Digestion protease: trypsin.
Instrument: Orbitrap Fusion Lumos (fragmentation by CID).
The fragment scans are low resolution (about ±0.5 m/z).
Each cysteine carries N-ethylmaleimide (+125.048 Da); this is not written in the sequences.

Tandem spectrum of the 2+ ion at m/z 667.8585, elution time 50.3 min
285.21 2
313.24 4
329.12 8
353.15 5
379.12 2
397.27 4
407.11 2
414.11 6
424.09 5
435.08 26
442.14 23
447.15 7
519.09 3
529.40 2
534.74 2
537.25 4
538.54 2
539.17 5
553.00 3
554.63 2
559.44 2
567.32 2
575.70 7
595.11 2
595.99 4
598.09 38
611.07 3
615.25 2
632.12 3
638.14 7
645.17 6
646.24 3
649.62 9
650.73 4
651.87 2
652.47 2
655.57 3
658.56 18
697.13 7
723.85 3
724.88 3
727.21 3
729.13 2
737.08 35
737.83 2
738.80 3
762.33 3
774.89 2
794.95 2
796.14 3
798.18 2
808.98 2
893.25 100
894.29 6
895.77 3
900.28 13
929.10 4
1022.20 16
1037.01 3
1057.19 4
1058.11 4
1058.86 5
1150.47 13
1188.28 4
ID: AIGAEPVVYPYR
Confidence: secure
Backbone bonds with an ion: 7 of 11; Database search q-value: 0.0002; Observed mass: 1333.702 Da; Residues whose order the peaks leave open: A1-I2, G3-A4, P10-R12
Identified fragments: 893.25 y7 | 598.09 y4 | 737.08 b8 | 435.08 y3 | 442.14 b5 | 658.56 precursor-H2O++ | 1022.20 y8 | 1150.47 y10 | 900.28 b9 | 697.13 y5 | 638.14 b7 | 894.29 y7 isotope | 414.11 a5 | 424.09 b5-H2O | 539.17 b6 | 796.14 y6